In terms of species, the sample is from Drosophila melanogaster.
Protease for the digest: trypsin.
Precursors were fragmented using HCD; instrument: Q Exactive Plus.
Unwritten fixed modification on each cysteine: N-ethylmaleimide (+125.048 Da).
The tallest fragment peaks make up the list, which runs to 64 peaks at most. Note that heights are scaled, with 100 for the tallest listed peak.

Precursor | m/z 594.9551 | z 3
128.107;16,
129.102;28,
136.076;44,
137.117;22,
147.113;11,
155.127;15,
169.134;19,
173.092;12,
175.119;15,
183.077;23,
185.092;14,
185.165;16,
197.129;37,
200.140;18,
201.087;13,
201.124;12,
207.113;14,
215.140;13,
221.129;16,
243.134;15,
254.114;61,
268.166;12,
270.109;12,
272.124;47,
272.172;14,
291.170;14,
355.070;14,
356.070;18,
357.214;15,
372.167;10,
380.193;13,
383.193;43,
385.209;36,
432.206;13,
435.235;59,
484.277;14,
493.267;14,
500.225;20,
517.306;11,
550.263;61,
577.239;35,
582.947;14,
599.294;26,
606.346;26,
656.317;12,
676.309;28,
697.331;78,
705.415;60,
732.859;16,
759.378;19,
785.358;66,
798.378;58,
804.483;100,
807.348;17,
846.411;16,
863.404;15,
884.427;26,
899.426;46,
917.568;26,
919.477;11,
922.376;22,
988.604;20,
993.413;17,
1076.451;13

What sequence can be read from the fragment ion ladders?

Precursor at m/z 594.9551 and 3+, hence neutral mass 1781.843 Da.

y-ion series, C-terminus onward, starting at 19.018 (water plus a proton):
y1 175.119: +156.101 = R
y2 272.172: +97.053 = P
y3 435.235: +163.063 = Y
y4 550.263: +115.028 = D
y5 697.331: +147.068 = F
y6 798.378: +101.047 = T
y7 899.426: +101.048 = T
The last y ion falls 883.42 short of MH+, which corresponds to an open gap

The b ions, taken from the N-terminus, build up from a proton (1.007):
b? 372.167: +371.160 = an open gap
b? 500.225: +128.058 = Q
b? 599.294: +99.069 = V
b? 656.317: +57.023 = G
b? 785.358: +129.041 = E
b? 884.427: +99.069 = V

Combined: <gap 371.160>QVGEVTTFDYPR. These steps give only the mass of each gap.

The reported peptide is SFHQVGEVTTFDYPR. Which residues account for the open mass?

- SFH: calculated 371.159, observed 371.160
The whole peptide comes to 1781.837 Da, against 1781.843 measured.

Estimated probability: 99%
What each peak is: 175.12 -> y1 +R | 272.17 -> y2 +P | 435.24 -> y3 +Y | 550.26 -> y4 +D | 697.33 -> y5 +F | 798.38 -> y6 +T | 899.43 -> y7 +T | 372.17 -> b3 +SFH | 500.23 -> b4 +Q | 599.29 -> b5 +V | 656.32 -> b6 +G | 785.36 -> b7 +E | 884.43 -> b8 +V | 207.11 -> a2 | 385.21 -> internal VGEV | 136.08 -> immonium Y